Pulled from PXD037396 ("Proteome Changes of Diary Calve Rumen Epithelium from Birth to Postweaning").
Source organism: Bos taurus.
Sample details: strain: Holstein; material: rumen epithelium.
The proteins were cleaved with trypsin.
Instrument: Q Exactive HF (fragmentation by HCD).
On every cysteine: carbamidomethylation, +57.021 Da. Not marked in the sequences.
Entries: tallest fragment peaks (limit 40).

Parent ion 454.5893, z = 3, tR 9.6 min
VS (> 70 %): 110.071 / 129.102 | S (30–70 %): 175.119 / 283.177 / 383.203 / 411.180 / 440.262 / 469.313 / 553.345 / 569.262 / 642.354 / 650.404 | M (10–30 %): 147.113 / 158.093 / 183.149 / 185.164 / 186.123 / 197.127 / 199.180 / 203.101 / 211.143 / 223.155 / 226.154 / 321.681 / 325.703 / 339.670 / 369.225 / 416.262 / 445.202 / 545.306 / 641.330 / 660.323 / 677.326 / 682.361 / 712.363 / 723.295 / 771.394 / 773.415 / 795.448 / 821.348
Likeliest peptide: DGEKPGKPLAPPR - highly likely, 90%
Mods: none | Elemental formula: C60H100N18O18 | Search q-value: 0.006 | Order not shown by the fragments: D1-K7
Assigned peaks: y1-NH3 = 158.093 | y1 = 175.119 | int KPG = 283.177 | y6^2 = 325.703 | y3 = 369.225 | y4 = 440.262 | y5 = 553.345 | y6 = 650.404 | b7 = 712.363